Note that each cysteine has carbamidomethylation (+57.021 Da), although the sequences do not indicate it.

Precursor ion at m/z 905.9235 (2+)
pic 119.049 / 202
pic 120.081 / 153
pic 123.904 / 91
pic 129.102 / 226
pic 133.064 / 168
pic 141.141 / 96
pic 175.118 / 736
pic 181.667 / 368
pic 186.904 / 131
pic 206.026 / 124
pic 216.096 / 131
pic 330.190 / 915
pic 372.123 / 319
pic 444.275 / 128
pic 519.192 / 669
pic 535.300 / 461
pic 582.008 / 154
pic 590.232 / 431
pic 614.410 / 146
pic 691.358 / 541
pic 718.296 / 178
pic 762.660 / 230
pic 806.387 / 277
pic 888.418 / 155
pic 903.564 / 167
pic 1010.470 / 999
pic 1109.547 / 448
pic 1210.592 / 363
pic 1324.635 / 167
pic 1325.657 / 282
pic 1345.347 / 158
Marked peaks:
- 175.118: y1
- 691.358: y6
- 806.387: y7
- 1010.470: y9
- 1109.547: y10
- 1210.592: y11
- 1324.635: y12
- 129.102: a2
- 120.081: Imm-F
Matches: {"GVDSGANTVGFDCSGLVR": "fairly confident"}
Monoisotopic mass: 1809.8316 Da
Precursor mass error: +0.5 ppm
Explained intensity: 41%
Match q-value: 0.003
Protein's organism: Mycobacterium tuberculosis
Residues the ladder does not order: G1-A6, G10-F11, C13-V17

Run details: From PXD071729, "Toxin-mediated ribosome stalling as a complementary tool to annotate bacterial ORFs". Biological source: Mycobacterium tuberculosis H37Rv. Digest: trypsin. Note that the instrument was Orbitrap Eclipse.